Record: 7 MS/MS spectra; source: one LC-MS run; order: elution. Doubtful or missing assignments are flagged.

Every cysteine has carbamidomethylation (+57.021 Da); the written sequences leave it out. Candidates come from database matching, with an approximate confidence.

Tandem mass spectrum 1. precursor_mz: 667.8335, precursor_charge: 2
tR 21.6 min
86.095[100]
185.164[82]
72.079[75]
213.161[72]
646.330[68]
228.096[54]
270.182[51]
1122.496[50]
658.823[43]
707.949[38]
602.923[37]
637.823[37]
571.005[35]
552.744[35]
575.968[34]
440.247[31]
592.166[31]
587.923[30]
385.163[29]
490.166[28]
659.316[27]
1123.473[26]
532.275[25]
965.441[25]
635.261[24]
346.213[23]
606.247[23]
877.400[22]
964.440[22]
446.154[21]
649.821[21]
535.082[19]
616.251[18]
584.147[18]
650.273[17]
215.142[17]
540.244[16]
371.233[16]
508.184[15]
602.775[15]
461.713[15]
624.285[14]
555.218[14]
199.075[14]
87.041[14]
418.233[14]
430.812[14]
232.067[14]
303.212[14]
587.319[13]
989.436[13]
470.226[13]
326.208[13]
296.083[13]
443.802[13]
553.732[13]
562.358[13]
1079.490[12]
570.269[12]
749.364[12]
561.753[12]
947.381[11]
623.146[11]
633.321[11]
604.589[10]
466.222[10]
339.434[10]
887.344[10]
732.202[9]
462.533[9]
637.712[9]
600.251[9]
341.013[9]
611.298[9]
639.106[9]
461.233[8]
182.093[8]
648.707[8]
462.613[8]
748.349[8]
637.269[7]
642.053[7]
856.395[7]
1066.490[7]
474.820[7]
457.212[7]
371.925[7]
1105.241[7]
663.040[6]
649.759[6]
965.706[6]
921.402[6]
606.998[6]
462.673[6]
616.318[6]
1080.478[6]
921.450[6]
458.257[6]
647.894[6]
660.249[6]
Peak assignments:
346.213	y2
532.275	y4
633.321	y5
748.349	y6
877.400	y7
964.440	y8
1122.496	y10
561.753	y10++
611.298	y11++
213.161	b2
270.182	b3
371.233	b4
458.257	b5
989.436	b10
552.744	y10-H2O++
602.775	y11-NH3++
440.247	b5-H2O
856.395	b9-H2O
185.164	a2
658.823	precursor-H2O++
659.316	precursor-NH3++
72.079	immonium V
86.095	immonium L/I
965.441	y8 iso1
What it could be:
- LVGTSEDTADK[Carbamyl]R | fairly confident
Monoisotopic mass: 1333.6474 Da
Matched intensity: 40%
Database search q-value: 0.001
Source protein: Glycine dehydrogenase (gcvP1, I3R783)

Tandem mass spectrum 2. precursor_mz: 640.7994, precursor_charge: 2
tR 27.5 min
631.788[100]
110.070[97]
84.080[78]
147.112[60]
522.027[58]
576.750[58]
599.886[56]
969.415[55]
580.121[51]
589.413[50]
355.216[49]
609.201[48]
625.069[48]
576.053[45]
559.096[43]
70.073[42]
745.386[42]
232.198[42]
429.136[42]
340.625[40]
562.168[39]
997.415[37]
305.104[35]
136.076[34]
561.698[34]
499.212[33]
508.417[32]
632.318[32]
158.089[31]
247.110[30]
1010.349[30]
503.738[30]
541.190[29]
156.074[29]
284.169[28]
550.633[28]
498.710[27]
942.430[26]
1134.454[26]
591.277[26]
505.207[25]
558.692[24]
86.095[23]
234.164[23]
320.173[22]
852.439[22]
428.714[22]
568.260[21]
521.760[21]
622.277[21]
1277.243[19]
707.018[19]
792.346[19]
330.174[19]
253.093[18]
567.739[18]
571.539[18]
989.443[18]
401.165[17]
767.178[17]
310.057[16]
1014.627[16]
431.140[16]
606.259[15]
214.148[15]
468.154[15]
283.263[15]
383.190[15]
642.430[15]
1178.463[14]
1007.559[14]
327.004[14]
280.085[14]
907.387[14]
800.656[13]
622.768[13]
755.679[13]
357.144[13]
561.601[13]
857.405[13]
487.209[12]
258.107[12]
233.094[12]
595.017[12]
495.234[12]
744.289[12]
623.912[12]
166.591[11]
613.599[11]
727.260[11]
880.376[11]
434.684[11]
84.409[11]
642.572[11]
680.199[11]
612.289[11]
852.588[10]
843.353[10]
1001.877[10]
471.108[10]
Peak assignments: no assignments
What it could be: none found

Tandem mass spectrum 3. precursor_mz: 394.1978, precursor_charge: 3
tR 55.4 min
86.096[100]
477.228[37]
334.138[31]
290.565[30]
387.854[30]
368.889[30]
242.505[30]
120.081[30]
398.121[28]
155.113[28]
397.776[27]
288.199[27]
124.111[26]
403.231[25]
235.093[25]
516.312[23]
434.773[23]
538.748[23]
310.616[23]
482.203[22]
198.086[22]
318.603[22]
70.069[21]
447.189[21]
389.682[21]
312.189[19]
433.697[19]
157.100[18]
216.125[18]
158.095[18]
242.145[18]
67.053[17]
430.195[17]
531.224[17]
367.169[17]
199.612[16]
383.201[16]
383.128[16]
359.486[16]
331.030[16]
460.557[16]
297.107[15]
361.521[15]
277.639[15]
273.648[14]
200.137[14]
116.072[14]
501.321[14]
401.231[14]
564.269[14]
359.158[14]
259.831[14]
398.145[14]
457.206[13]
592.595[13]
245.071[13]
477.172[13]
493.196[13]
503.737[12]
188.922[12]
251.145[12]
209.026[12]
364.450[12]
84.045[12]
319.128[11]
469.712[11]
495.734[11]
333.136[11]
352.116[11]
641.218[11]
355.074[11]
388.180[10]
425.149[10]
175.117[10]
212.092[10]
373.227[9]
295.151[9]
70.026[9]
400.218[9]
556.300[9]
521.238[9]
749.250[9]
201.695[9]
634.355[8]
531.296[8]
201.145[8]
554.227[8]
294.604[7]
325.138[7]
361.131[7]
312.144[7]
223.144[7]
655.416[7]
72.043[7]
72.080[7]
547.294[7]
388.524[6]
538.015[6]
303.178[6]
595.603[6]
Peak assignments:
175.117	y1
288.199	y2
403.231	y3
531.296	y4
477.228	y7++
389.682	b6++
447.189	b7++
503.737	b8++
158.095	y1-NH3
388.524	precursor-NH3+++
84.045	immonium Q-NH3
86.096	immonium L/I
What it could be:
- ARREDQDLR plus a sodium ion in place of a proton (+21.982 Da), site not determined | doubtful

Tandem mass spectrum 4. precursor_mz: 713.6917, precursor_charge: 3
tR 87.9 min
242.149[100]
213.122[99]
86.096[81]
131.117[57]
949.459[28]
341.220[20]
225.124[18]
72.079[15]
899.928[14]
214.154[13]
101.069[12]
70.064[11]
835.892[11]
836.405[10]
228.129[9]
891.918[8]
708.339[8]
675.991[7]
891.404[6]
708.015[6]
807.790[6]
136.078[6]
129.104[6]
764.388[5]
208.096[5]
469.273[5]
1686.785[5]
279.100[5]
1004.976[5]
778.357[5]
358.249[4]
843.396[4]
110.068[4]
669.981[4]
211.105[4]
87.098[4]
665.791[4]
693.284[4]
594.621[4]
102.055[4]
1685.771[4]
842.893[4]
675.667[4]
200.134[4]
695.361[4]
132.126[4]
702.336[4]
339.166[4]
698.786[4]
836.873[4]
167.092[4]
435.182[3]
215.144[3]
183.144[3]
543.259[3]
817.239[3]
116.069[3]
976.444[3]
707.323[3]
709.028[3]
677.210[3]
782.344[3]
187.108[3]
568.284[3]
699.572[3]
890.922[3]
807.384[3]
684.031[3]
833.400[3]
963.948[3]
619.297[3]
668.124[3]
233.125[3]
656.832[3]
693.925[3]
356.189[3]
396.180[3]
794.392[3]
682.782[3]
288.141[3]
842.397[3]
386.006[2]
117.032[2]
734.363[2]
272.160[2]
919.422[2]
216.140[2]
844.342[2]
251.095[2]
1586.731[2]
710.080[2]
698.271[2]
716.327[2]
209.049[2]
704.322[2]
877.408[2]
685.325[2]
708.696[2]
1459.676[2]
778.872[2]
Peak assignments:
116.069	y1
213.122	y2
619.297	y5
919.422	y7
976.444	y8
807.384	y13++
835.892	y14++
899.928	y15++
949.459	y16++
675.991	y17+++
242.149	b2
341.220	b3
469.273	b4
963.948	b16++
890.922	y15-H2O++
891.404	y15-NH3++
1004.976	y17-NH3++
225.124	b2-NH3
214.154	a2
708.015	precursor-NH3+++
356.189	int. QVQ
70.064	immonium P
72.079	immonium V
86.096	immonium L/I
101.069	immonium Q
110.068	immonium H
136.078	immonium Y
87.098	immonium L/I iso1
What it could be:
- LQVQGFYDVLGHYKDYPP | confident
Monoisotopic mass: 2138.0473 Da
Matched intensity: 61%
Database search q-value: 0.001
Source protein: HEAT repeat domain-containing protein (HFX_1018, I3R3C6)
Cleavage: one end was not made by the enzyme

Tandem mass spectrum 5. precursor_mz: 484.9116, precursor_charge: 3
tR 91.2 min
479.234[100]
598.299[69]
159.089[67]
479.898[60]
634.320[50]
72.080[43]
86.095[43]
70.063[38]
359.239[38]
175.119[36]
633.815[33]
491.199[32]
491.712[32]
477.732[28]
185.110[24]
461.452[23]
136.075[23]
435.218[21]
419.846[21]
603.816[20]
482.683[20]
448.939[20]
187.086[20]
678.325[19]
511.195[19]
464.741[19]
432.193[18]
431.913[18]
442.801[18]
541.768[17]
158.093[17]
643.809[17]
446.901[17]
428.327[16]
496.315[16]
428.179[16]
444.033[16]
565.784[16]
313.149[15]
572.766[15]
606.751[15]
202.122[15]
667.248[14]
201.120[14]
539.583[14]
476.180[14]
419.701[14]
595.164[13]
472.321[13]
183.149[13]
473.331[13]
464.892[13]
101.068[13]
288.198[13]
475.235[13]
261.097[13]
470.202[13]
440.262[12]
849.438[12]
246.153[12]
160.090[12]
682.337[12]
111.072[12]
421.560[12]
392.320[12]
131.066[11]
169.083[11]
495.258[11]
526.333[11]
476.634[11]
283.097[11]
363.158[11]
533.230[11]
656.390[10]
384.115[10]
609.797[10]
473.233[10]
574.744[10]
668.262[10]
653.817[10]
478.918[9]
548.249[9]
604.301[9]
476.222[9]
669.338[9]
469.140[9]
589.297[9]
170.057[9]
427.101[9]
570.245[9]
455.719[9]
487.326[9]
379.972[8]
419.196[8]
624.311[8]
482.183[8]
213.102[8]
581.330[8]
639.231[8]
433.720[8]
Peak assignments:
175.119	y1
288.198	y2
359.239	y3
472.321	y4
313.149	y5++
433.720	y8++
541.768	y10++
598.299	y11++
633.815	y12++
158.093	y1-NH3
589.297	y11-H2O++
479.234	precursor-NH3+++
86.095	immonium L/I
159.089	immonium W
634.320	y12++ iso1
What it could be:
- WALESAGLDLALR with a calcium ion in place of two protons (+37.947 Da); the site is not settled | fairly confident
Source protein: Enolase (HFX_2343, I3R720)

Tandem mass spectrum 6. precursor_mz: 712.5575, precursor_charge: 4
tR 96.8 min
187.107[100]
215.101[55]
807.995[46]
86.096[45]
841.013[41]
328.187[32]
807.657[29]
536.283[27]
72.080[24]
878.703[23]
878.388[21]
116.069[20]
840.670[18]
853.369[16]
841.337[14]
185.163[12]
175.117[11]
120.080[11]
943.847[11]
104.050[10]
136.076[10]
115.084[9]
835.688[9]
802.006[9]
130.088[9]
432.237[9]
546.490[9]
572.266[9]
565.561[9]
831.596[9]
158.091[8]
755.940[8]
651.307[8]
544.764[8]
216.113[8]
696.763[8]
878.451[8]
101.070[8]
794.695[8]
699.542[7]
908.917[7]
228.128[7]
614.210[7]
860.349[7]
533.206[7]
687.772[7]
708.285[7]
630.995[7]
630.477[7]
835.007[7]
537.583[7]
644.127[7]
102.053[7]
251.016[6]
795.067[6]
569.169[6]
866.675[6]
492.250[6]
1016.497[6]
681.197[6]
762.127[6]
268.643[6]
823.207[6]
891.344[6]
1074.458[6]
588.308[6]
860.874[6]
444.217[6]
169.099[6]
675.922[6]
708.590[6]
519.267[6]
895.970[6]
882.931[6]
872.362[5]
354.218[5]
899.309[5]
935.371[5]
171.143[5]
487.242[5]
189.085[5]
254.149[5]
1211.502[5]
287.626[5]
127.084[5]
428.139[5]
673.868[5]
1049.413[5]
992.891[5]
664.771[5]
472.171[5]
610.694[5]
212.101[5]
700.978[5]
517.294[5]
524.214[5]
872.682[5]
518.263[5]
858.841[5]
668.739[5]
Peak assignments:
175.117	y1
536.283	y4
268.643	y4++
651.307	y5
853.369	y7
807.657	y20+++
840.670	y21+++
878.388	y22+++
215.101	b2
328.187	b3
860.349	b15++
158.091	y1-NH3
518.263	y4-H2O
187.107	a2
72.080	immonium V
86.096	immonium L/I
101.070	immonium Q
120.080	immonium F
136.076	immonium Y
807.995	y20+++ iso1
What it could be:
- DVLVSADWVESHLDDFQSDDPTYR + a calcium ion in place of two protons (+37.947 Da) (site open) | tentative

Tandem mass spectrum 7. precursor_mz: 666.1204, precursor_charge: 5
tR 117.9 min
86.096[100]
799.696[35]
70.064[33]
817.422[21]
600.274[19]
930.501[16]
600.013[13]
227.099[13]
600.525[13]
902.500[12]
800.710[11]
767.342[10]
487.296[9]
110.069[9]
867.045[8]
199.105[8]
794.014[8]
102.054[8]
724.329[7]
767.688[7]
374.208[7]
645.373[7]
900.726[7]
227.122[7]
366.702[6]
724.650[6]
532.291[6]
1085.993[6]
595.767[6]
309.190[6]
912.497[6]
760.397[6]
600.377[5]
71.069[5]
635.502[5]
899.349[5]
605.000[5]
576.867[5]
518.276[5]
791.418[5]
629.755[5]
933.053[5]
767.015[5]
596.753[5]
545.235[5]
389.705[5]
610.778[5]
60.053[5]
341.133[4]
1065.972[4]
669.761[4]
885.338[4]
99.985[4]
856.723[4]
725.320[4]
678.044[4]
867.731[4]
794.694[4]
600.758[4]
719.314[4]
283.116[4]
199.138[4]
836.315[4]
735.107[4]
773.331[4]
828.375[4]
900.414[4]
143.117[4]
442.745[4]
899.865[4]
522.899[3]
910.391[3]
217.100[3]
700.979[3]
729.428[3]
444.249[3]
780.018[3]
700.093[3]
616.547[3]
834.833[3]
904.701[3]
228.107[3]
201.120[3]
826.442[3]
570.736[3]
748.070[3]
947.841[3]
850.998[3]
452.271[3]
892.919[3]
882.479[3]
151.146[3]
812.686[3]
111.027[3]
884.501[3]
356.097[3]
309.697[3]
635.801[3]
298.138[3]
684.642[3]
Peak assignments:
374.208	y3
487.296	y4
600.377	y5
729.428	y6
1085.993	y18++
724.329	y18+++
767.342	y19+++
532.291	b4
645.373	b5
760.397	b6
817.422	b7
930.501	b8
900.414	b15++
684.642	b17+++
799.696	b20+++
826.442	y7-NH3
912.497	b8-H2O
298.138	int. PEA
70.064	immonium P
86.096	immonium L/I
102.054	immonium E
110.069	immonium H
71.069	immonium P iso1
What it could be:
- IRDFLDGLPEALEEYHDMITSNEILQAR plus a calcium ion in place of two protons (+37.947 Da), site not determined | fairly confident
Source protein: NADH dehydrogenase, subunit CD (Ubiquinone) (nuoCD, I3R386)

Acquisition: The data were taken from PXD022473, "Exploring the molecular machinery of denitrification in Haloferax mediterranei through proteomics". The sample comes from Haloferax mediterranei ATCC 33500. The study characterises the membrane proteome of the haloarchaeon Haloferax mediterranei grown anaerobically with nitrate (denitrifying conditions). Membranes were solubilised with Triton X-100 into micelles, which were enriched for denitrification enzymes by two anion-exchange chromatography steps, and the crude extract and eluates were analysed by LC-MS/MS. Conditions of this sample: strain: R-4 (ATCC 33500); material: membrane fraction (detergent micelles); genotype: wild type; treatment: anaerobic with 50 mM nitrate (denitrifying); time: 6 days anaerobic incubation; medium: 20% salt water with 0.5% yeast extract; extract: Triton X-100 solubilised membrane proteins; method: reversed-phase peptide LC, positive ESI QTOF, Auto MS/MS. For digestion, trypsin was used. The technique used to fragment the peptides was CID.